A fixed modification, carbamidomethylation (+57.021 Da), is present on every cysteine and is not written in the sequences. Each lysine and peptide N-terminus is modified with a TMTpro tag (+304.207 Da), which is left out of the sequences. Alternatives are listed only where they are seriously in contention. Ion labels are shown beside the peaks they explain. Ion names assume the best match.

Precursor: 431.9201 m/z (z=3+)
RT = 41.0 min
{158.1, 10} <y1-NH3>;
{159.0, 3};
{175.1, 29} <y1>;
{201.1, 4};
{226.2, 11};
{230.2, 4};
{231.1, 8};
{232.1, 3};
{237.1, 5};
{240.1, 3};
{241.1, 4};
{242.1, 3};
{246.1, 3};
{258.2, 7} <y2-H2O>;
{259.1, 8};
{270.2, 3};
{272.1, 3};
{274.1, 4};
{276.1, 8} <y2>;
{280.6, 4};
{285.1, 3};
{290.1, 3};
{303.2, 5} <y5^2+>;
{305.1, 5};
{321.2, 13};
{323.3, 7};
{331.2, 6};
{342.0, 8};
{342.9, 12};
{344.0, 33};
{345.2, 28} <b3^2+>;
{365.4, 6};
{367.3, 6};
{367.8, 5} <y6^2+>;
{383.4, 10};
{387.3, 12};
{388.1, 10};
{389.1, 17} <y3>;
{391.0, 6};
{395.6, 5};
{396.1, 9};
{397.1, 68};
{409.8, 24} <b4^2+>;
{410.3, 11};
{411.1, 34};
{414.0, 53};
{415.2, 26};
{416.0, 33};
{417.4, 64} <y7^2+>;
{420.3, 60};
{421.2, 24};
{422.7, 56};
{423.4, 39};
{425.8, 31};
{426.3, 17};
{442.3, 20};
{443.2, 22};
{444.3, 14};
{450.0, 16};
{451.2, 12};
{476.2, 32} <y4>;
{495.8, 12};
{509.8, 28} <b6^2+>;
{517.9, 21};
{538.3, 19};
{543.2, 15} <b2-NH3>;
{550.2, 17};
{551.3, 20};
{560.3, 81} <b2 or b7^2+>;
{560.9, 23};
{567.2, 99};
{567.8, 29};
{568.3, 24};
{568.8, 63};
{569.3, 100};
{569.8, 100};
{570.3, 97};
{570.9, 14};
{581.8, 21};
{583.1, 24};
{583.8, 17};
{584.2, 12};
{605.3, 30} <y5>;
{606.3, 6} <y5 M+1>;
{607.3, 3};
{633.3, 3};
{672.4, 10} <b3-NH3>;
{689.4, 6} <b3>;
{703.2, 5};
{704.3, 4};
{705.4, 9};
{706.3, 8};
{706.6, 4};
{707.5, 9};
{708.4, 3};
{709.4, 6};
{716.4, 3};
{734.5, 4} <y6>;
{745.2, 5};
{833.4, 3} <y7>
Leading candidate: RVEESLTR
Probability: 99%
Mods: only the fixed ones | Formula: C48[13C]7H97N15[15N]2O18 | Theoretical neutral mass: 1292.7373 Da | Intensity explained: 21% | Cleavages seen: 7 of 7 | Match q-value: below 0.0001 | Measured neutral mass: 1292.738 Da

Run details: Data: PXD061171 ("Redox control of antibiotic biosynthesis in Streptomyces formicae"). Organism: Streptomyces formicae. Conditions of this sample: material: whole-cell biomass; medium: SFM agar; time: 5 days growth. Cleavage enzyme: trypsin. The mass spectrometer used was Orbitrap Eclipse, with CID as the fragmentation method. Fragments were measured at unit resolution, so match them within 0.5 m/z.